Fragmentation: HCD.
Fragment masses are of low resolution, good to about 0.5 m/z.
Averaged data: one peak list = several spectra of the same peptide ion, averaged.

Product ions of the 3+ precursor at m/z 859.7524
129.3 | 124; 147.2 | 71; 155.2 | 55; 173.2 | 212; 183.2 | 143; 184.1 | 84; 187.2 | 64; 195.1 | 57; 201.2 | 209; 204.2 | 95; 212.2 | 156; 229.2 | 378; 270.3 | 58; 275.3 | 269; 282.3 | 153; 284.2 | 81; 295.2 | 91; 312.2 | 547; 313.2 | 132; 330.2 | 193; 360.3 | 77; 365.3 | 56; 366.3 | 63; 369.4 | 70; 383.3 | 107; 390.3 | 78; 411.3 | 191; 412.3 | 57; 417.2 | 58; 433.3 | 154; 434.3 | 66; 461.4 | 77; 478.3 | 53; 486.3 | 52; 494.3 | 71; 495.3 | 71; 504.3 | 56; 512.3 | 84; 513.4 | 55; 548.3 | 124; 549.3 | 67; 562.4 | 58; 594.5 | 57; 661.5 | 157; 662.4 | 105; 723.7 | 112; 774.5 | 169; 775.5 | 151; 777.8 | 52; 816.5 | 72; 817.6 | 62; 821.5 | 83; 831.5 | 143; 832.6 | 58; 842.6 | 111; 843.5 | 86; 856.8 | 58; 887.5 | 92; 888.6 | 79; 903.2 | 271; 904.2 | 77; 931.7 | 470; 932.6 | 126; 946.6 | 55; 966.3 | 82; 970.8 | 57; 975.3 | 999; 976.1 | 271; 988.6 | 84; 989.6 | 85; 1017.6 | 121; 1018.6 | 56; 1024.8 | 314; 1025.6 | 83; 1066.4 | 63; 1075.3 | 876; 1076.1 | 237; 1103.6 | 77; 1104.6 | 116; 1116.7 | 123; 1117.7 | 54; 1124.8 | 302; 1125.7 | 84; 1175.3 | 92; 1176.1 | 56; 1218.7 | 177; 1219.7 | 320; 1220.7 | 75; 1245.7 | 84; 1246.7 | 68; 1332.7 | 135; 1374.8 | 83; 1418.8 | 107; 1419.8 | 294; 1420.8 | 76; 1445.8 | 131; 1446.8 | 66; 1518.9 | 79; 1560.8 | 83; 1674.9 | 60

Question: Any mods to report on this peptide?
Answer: None to report.

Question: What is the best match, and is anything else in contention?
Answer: NNTVTVSGPFDAEEVADRLTADAGK
Match probability: 99%

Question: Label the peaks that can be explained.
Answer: 147.2: y1+; 204.2: y2+; 275.3: y3+; 390.3: y4+; 461.4: y5+; 562.4: y6+; 831.5: y8+; 946.6: y9+; 1116.7: y11+; 1245.7: y12+; 1374.8: y13+; 1445.8: y14+; 723.7: y14++; 903.2: y17++; 931.7: y18++; 975.3: y19++; 1024.8: y20++; 1075.3: y21++; 1124.8: y22++; 1175.3: y23++; 229.2: b2+; 330.2: b3+; 1332.7: b13+; 816.5: b16++; 187.2: y2-NH3+; 212.2: b2-NH3+; 312.2: b3-H2O+; 411.3: b4-H2O+; 512.3: b5-H2O+; 201.2: a2+; 842.6: a9+; 989.6: a10+; 1104.6: a11+; 1017.6: y10+ or b10+; 1560.8: y15+ or b15+; 832.6: y8+ isotope; 1117.7: y11+ isotope; 1246.7: y12+ isotope; 1446.8: y14+ isotope

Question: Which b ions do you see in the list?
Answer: b2, b3, b13 and b16.